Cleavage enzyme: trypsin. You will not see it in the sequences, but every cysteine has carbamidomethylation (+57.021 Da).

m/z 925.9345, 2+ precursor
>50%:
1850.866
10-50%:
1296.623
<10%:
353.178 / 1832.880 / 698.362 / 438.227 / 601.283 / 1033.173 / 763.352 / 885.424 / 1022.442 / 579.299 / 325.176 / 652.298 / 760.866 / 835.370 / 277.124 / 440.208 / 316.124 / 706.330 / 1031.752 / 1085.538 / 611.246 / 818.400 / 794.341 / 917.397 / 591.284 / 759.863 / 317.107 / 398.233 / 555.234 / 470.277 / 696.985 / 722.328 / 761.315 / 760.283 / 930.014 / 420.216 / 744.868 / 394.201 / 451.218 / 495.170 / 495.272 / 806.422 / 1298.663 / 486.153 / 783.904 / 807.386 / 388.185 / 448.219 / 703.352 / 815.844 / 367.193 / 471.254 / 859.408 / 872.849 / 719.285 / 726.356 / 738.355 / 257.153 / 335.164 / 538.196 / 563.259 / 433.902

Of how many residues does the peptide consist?
Length: 15 residues.

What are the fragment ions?
y3 +YQK at 438.227 | y4 +Y at 601.283 | y5 +H at 738.355 | y6 +F at 885.424 | y8 +SI at 1085.538 | y10 +PN at 1296.623 | y11^2+ +D at 706.330 | b3 +[Gln->pyro-Glu]-QQL at 353.178 | b4 +S at 440.208 | b5 +D at 555.234 | b6 +P at 652.298 | y9-H2O^2+ at 591.284 | b3-H2O at 335.164 | b8-H2O at 835.370

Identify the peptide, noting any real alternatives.
[Gln->pyro-Glu]-QQLSDPNSIFHYYQK, 99%